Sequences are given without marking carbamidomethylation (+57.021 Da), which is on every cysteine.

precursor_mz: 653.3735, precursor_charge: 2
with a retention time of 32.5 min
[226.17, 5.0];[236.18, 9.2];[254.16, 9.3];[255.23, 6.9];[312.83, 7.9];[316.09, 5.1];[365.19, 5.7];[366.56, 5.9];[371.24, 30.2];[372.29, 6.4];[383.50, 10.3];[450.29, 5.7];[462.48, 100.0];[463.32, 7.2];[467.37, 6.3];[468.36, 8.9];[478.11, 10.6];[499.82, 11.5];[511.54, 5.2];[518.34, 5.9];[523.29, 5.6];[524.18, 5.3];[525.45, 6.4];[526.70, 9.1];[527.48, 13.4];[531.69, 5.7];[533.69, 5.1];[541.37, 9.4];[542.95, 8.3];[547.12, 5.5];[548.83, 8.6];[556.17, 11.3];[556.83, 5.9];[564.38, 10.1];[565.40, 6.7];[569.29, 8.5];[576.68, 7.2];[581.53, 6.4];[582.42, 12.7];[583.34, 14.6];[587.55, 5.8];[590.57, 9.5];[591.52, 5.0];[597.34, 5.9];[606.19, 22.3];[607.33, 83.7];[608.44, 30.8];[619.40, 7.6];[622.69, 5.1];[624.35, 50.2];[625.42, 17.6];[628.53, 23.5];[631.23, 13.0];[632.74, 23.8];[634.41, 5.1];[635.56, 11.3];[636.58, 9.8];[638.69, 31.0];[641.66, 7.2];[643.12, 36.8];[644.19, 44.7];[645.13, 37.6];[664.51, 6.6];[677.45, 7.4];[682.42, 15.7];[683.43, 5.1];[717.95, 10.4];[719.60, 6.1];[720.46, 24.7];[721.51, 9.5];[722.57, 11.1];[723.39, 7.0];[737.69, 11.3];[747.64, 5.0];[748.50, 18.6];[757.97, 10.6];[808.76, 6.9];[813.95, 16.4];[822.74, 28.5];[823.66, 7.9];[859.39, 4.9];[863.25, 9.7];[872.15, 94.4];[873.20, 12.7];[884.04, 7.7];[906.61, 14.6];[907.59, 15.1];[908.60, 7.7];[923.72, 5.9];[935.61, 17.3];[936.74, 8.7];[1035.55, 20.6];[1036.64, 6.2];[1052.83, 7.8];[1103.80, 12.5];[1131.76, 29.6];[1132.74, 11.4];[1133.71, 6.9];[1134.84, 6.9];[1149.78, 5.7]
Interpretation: GPVEWLPRPVR, very high, 99%
Mods: none; Formula: C61H96N18O14; Matched intensity: 34%; Bond coverage: 7 of 10; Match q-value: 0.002; From protein: Uncharacterized protein (Tb11.01.2170, Q383N9); Location: 51-61; Organism: Trypanosoma brucei; Measured neutral mass: 1304.732 Da
Labelled peaks:
a3	226.17
b3-H2O	236.18
b3	254.16
b4-H2O	365.19
y3	371.24
y3 13C	372.29
y7^2	462.48
y4	527.48
b5	569.29
y5	624.35
y5 13C	625.42
prec-H2O^2	644.19
b6-H2O	664.51
b6	682.42
b6 13C	683.43
y6-NH3	720.46
y6-NH3 13C	721.51
y6	737.69
y7-NH3	906.61
y7	923.72
b8	935.61
b8 13C	936.74
y8-NH3	1035.55
y8-NH3 13C	1036.64
b10	1131.76
b10 13C	1132.74

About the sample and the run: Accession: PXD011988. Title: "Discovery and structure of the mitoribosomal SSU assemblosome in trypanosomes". Sample source (organism): Trypanosoma brucei brucei TREU927. Affinity-purified small subunit assembly intermediate of the Trypanosoma brucei mitochondrial ribosome was analysed by LC-MS/MS to inventory mitoribosomal proteins and maturation factors. The inventory supported a cryo-EM structure. No comparison groups are designed. Experimental condition: strain: TREU927; material: affinity-purified mitoribosomal small subunit assembly intermediate. Protease: trypsin. Analysis was carried out on LTQ Orbitrap Elite. MS2 resolution: low (0.5 m/z tolerance).